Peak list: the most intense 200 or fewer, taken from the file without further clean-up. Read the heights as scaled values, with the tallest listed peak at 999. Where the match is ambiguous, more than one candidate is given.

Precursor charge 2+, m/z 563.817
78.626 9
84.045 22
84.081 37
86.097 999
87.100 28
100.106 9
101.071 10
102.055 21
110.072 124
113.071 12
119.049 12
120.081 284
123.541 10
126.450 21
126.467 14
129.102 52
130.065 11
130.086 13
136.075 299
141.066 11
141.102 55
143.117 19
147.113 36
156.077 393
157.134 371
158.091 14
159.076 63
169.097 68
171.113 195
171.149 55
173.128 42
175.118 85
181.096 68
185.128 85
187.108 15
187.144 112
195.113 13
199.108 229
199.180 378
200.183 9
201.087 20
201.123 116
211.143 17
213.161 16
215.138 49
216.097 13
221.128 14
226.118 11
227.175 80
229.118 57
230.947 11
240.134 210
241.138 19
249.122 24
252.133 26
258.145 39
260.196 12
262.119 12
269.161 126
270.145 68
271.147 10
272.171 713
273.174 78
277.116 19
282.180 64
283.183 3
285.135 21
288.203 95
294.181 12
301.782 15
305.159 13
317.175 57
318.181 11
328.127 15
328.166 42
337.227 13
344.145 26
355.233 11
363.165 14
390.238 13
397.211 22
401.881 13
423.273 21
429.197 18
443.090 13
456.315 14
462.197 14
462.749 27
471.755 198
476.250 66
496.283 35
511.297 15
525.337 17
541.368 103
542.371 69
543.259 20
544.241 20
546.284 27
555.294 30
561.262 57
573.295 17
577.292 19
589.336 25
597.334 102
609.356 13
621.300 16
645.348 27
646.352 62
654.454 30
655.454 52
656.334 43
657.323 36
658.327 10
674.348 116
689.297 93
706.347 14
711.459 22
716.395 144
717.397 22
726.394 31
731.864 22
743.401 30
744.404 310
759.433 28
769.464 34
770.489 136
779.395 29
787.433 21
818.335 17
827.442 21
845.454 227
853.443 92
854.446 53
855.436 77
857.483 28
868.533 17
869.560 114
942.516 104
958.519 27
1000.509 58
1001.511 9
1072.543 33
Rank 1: AIPTFTNILH 99%
Intensity explained: 37%; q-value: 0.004; Source protein: Maintenance of telomere capping protein 1 (SMACR_00555, A0A8S9A306)
Identified fragments:
86.097: Imm-L/I
87.100: Imm-L/I M+1
110.072: Imm-H
120.081: Imm-F
156.077: y1
157.134: a2
185.128: b2
269.161: y2
282.180: b3
283.183: b3 M+1
363.165: internal FTN
462.749: y8-H2O^2
471.755: y8^2
476.250: internal FTNI
496.283: y4
597.334: y5
674.348: internal PTFTNI
726.394: y6-H2O
744.404: y6
827.442: y7-H2O
845.454: y7

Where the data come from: The analysed material came from Sordaria macrospora. Recorded for this sample: strain: R19027 (wild type); genotype: wild type; genome: PRJNA391581; material: mycelium; time: 7 days; medium: BMM liquid medium; method: trypsin digestion, pH 8. Digestion protease: trypsin.